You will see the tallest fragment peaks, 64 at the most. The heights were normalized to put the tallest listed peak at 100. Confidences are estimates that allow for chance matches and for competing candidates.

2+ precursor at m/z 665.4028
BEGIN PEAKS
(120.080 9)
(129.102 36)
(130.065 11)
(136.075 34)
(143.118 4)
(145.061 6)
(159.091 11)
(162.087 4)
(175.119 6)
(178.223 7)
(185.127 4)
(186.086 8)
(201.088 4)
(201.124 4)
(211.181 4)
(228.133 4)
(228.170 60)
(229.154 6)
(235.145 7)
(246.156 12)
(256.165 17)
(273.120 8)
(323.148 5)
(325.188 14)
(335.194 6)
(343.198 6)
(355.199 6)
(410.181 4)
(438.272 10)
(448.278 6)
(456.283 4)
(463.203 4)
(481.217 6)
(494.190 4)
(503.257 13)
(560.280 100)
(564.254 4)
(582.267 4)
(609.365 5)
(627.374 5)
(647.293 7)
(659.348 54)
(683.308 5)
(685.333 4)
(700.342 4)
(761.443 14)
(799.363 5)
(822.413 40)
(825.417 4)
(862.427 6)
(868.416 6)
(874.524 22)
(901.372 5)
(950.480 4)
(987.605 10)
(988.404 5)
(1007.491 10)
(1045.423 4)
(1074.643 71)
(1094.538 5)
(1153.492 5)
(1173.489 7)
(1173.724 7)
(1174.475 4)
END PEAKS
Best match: [+57.0215]-VVSIIAELLSTK - 80%; else none of these - 20%
Neutral mass: 1328.791 Da
Interpreted peaks: 129.102 [a(1)], 228.170 [a(2)], 256.165 [b(2)], 325.188 [b(3)-H2O], 335.194 [y(3)], 343.198 [b(3)], 438.272 [b(4)-H2O], 448.278 [y(4)], 456.283 [b(4)], 761.443 [y(7)], 874.524 [y(8)], 987.605 [y(9)], 1074.643 [y(10)], 1173.724 [y(11)]

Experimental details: The sample analysed here came from Homo sapiens. Proteins were cut into peptides with trypsin. Instrument: Orbitrap Fusion Lumos (fragmentation by HCD).